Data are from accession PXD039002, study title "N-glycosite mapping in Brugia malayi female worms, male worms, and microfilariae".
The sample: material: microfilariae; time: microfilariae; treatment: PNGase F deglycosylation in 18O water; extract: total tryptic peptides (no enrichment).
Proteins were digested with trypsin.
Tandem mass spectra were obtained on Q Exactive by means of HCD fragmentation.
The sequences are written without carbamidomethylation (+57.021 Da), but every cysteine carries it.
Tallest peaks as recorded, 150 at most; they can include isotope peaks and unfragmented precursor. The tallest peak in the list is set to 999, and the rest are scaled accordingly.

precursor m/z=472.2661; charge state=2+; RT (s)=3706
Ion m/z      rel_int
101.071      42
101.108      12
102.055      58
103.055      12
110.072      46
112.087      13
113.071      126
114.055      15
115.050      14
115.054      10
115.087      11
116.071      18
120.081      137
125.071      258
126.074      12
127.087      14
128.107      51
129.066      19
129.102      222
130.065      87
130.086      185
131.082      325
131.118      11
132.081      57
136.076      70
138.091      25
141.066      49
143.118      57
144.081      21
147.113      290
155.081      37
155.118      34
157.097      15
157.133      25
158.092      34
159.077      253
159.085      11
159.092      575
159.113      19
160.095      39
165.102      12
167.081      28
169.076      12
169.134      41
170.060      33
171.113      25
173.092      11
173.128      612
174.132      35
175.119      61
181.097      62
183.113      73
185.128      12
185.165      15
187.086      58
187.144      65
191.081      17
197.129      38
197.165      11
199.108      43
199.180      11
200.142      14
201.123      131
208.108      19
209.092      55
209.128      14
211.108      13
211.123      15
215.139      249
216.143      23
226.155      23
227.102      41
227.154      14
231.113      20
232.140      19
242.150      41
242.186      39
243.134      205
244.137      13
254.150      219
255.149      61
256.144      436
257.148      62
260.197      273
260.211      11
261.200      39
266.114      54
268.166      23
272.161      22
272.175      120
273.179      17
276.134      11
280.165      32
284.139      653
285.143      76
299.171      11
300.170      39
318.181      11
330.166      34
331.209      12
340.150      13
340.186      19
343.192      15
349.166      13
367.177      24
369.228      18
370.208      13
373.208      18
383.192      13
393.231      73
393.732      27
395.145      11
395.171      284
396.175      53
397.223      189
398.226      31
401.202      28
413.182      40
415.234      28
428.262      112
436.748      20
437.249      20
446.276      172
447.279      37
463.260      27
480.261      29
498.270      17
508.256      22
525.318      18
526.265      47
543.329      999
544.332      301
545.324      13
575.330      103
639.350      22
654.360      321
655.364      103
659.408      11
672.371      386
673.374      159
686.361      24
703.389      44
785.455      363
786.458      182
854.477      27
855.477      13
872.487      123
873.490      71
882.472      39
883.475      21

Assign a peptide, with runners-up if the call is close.
ASIEPWLK (99%)

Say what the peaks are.
* 147.11 = y1+
* 260.20 = y2+
* 446.28 = y3+
* 543.33 = y4+
* 672.37 = y5+
* 785.46 = y6+
* 393.23 = y6++
* 872.49 = y7+
* 436.75 = y7++
* 159.08 = b2+
* 272.16 = b3+
* 401.20 = b4+
* 129.10 = y1-H2O+
* 130.09 = y1-NH3+
* 242.19 = y2-H2O+
* 428.26 = y3-H2O+
* 525.32 = y4-H2O+
* 654.36 = y5-H2O+
* 854.48 = y7-H2O+
* 141.07 = b2-H2O+
* 254.15 = b3-H2O+
* 383.19 = b4-H2O+
* 131.08 = a2+
* 373.21 = a4+
* 463.26 = parent-H2O++
* 173.13 = internal-SI-CO
* 183.11 = internal-SI-H2O
* 199.11 = internal-EP-CO
* 201.12 = internal-SI
* 209.09 = internal-EP-H2O
* 215.14 = internal-IE-CO
* 227.10 = internal-EP
* 243.13 = internal-IE
* 256.14 = internal-PW-CO
* 272.18 = internal-WL-CO
* 284.14 = internal-PW
* 300.17 = internal-WL
* 330.17 = internal-SIE
* 340.19 = internal-IEP
* 395.17 = internal-EPW-H2O
* 397.22 = internal-PWL
* 413.18 = internal-EPW
* 526.27 = internal-IEPW
* 101.11 = imm K
* 102.06 = imm E
* 159.09 = imm W
* 160.10 = imm W M+1
* 174.13 = internal-SI-CO M+1
* 216.14 = internal-IE-CO M+1
* 244.14 = internal-IE M+1
* 257.15 = internal-PW-CO M+1
* 261.20 = y2+ M+1
* 273.18 = internal-WL-CO M+1
* 285.14 = internal-PW M+1
* 393.73 = y6++ M+1
* 396.18 = internal-EPW-H2O M+1
* 398.23 = internal-PWL M+1
* 437.25 = y7++ M+1
* 447.28 = y3+ M+1
* 544.33 = y4+ M+1
* 655.36 = y5-H2O+ M+1
* 673.37 = y5+ M+1
* 786.46 = y6+ M+1
* 855.48 = y7-H2O+ M+1
* 873.49 = y7+ M+1

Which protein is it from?
Succinate dehydrogenase [ubiquinone] iron-sulfur subunit, mitochondrial (Bma-sdhb-1, A0A1P6BM73), residues 144 to 151.

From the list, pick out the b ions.
b2, b3 and b4.